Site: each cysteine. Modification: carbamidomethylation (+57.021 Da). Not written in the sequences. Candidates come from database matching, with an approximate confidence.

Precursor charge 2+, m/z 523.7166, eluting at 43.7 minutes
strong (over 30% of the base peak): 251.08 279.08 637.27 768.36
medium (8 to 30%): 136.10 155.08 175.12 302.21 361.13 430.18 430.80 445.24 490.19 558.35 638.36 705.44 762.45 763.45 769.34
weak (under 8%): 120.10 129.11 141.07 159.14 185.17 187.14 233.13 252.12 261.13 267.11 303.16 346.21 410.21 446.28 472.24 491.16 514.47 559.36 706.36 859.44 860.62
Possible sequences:
  DYMFEGER, 0.99
Mods: none | Elemental formula: C45H63N11O16S | Precursor mass error: +1.1 ppm | Bond coverage: 5 of 7 | Precursor neutral mass: 1045.419 Da | Order not fixed by the main ion series: D1-Y2, G6-E7
Peak annotations:
y1: 175.12
y3: 361.13
y4: 490.19
y5: 637.27
y6: 768.36
b2: 279.08
b3: 410.21
y4-18: 472.24
b2-18: 261.13
a2: 251.08
Imm-F: 120.10
Imm-Y: 136.10
y4 M+1: 491.16
y5 M+1: 638.36
y6 M+1: 769.34

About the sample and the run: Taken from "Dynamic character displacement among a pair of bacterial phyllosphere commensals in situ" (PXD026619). Species listed for the study: Rhizobium sp. Leaf68 and Sphingomonas sp. Leaf257. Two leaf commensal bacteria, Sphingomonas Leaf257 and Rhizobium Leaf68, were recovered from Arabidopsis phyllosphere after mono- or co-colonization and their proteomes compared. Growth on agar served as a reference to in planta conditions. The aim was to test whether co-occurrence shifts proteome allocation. Peptides were produced with trypsin as the protease. Acquired on Orbitrap Fusion with HCD. The fragment scans are low resolution (about ±0.5 m/z).